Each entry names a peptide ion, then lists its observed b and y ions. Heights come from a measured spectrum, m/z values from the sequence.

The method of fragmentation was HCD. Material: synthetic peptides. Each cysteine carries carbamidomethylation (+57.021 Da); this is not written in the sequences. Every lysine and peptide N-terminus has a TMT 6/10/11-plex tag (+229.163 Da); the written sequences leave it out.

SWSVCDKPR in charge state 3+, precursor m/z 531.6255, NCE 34
175.119 = 150 = y1
272.172 = 150 = y2
315.218 = 1000 = y3²⁺
317.202 = 60 = b1
372.732 = 50 = y4²⁺
452.747 = 20 = y5²⁺
502.281 = 30 = y6²⁺
503.282 = 40 = b2
545.797 = 40 = y7²⁺
590.314 = 90 = b3
629.430 = 30 = y3
638.837 = 60 = y8²⁺
661.352 = 210 = b7²⁺
689.382 = 50 = b4
709.879 = 60 = b8²⁺
904.487 = 10 = y5
964.440 = 160 = b6

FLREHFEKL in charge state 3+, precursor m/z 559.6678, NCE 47
132.102 = 30 = y1
323.716 = 300 = b3²⁺
377.239 = 1000 = b1
388.237 = 80 = b4²⁺
451.768 = 90 = y5²⁺
456.766 = 160 = b5²⁺
489.360 = 630 = y2
490.323 = 490 = b2
530.300 = 90 = b6²⁺
594.340 = 90 = y7²⁺
594.822 = 130 = b7²⁺
618.402 = 460 = y3
646.424 = 60 = b3
650.882 = 40 = y8²⁺
765.471 = 450 = y4
775.466 = 90 = b4
902.530 = 100 = y5
912.525 = 60 = b5
1031.572 = 160 = y6
1188.636 = 80 = b7

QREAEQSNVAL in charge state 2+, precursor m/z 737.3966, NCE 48
132.102 = 470 = y1
203.139 = 250 = y2
358.229 = 430 = b1
422.230 = 1000 = b5²⁺
486.259 = 880 = b6²⁺
514.330 = 150 = b2
529.775 = 510 = b7²⁺
586.797 = 670 = b8²⁺
636.331 = 20 = b9²⁺
643.372 = 90 = b3
714.410 = 70 = b4
843.452 = 370 = b5
971.511 = 100 = b6
1058.543 = 80 = b7
1172.586 = 210 = b8

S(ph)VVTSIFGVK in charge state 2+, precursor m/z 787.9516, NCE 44
376.276 = 1000 = y1
397.169 = 310 = b1
475.344 = 230 = y2
496.237 = 20 = b2
532.366 = 590 = y3
595.305 = 70 = b3
679.434 = 520 = y4
792.518 = 110 = y5
879.550 = 130 = y6
980.598 = 130 = y7
1079.666 = 60 = y8
1178.735 = 20 = y9

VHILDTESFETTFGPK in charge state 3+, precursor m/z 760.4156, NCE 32
237.168 = 80 = y2²⁺
290.194 = 30 = b3²⁺
329.239 = 70 = b1
339.213 = 20 = y4²⁺
346.736 = 30 = b4²⁺
376.276 = 270 = y1
404.250 = 150 = b5²⁺
454.774 = 110 = b6²⁺
466.298 = 170 = b2
473.328 = 700 = y2
519.295 = 180 = b7²⁺
530.350 = 1000 = y3
562.811 = 290 = b8²⁺
579.382 = 150 = b3
636.345 = 40 = b9²⁺
677.418 = 470 = y4
692.466 = 130 = b4
700.867 = 170 = b10²⁺
751.390 = 30 = b11²⁺
778.466 = 180 = y5
807.493 = 150 = b5
879.514 = 140 = y6
908.540 = 50 = b6
1008.556 = 60 = y7
1037.583 = 110 = b7
1124.615 = 80 = b8
1271.683 = 30 = b9
1400.726 = 40 = b10

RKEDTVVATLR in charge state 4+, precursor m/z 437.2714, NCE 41
175.119 = 390 = y1
193.639 = 20 = b1²⁺
288.203 = 80 = y2
291.529 = 200 = b3³⁺
329.871 = 1000 = b4³⁺
363.554 = 110 = b5³⁺
386.271 = 20 = b1
389.251 = 170 = y3
396.576 = 60 = b6³⁺
429.599 = 30 = b7³⁺
436.790 = 60 = b3²⁺
453.278 = 20 = b8³⁺
454.271 = 10 = y10³⁺
460.288 = 470 = y4
494.303 = 480 = b4²⁺
544.827 = 150 = b5²⁺
559.356 = 290 = y5
594.361 = 110 = b6²⁺
643.895 = 70 = b7²⁺
658.425 = 50 = y6
679.414 = 20 = b8²⁺
759.472 = 120 = y7
874.499 = 10 = y8
987.599 = 20 = b4

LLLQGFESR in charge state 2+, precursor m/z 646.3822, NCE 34
175.119 = 250 = y1
262.151 = 1000 = y2
343.254 = 520 = b1
391.194 = 20 = y3
456.338 = 380 = b2
538.262 = 20 = y4
569.422 = 270 = b3
595.283 = 140 = y5
697.481 = 250 = b4
723.342 = 140 = y6
754.502 = 210 = b5
836.426 = 230 = y7
901.571 = 150 = b6
949.510 = 330 = y8
1030.613 = 370 = b7
1117.646 = 80 = b8

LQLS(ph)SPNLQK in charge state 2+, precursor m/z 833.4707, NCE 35
343.254 = 870 = b1
376.276 = 760 = y1
414.761 = 40 = y5²⁺
471.313 = 1000 = b2
504.334 = 440 = y2
584.397 = 330 = b3
617.418 = 190 = y3
731.461 = 70 = y4
828.514 = 650 = y5
915.546 = 330 = y6

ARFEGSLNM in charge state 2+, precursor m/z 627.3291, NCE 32
150.058 = 100 = y1
264.101 = 220 = y2
367.213 = 200 = b4²⁺
395.724 = 40 = b5²⁺
439.240 = 210 = b6²⁺
495.782 = 260 = b7²⁺
552.804 = 1000 = b8²⁺
733.419 = 40 = b4
790.441 = 40 = b5
877.473 = 190 = b6
953.451 = 20 = y8
990.557 = 260 = b7
1104.600 = 170 = b8

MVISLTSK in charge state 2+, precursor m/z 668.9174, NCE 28
361.211 = 990 = b1
376.276 = 290 = y1
460.279 = 1000 = b2
463.308 = 360 = y2
564.355 = 530 = y3
573.363 = 640 = b3
660.395 = 540 = b4
677.440 = 330 = y4
764.472 = 970 = y5
773.479 = 250 = b5
874.527 = 250 = b6
877.556 = 790 = y6
961.559 = 70 = b7
976.624 = 570 = y7

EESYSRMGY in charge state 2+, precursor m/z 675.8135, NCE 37
182.081 = 280 = y1
239.103 = 290 = y2
359.213 = 440 = b1
370.143 = 100 = y3
488.255 = 530 = b2
491.246 = 340 = b6²⁺
526.244 = 110 = y4
556.766 = 60 = b7²⁺
575.287 = 1000 = b3
585.277 = 110 = b8²⁺
613.276 = 170 = y5
738.351 = 780 = b4
776.340 = 120 = y6
825.383 = 450 = b5
863.372 = 570 = y7
992.414 = 500 = y8

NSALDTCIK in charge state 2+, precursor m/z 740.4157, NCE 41
344.213 = 700 = b1
376.276 = 840 = y1
431.245 = 800 = b2
489.360 = 280 = y2
502.282 = 810 = b3
615.366 = 330 = b4
649.390 = 250 = y3
730.393 = 1000 = b5
750.438 = 480 = y4
831.441 = 170 = b6
865.465 = 230 = y5
978.549 = 60 = y6
991.472 = 240 = b7
1136.618 = 80 = y8

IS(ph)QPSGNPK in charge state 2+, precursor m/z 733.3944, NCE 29
343.254 = 570 = b1
376.276 = 70 = y1
414.742 = 40 = y6²⁺
473.328 = 900 = y2
510.253 = 240 = b2
587.371 = 70 = y3
638.311 = 240 = b3
644.393 = 140 = y4
731.425 = 80 = y5
822.396 = 20 = b5
828.478 = 1000 = y6
879.417 = 20 = b6
956.536 = 240 = y7
993.460 = 160 = b7
1123.535 = 50 = y8

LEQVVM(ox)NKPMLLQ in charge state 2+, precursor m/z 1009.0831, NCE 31
147.076 = 61 = y1
260.160 = 31 = y2
343.254 = 265 = b1
472.297 = 408 = b2
600.355 = 459 = b3
601.338 = 326 = y5
699.424 = 510 = b4
708.918 = 571 = b8²⁺
709.409 = 245 = y10²⁺
757.444 = 41 = b9²⁺
798.492 = 428 = b5
822.965 = 357 = b10²⁺
879.507 = 898 = b11²⁺
936.049 = 1000 = b12²⁺
945.528 = 122 = b6
958.596 = 184 = y6
1059.571 = 61 = b7
1072.639 = 153 = y7
1219.674 = 112 = y8
1318.742 = 92 = y9
1416.828 = 82 = b8
1417.811 = 82 = y10
1545.869 = 41 = y11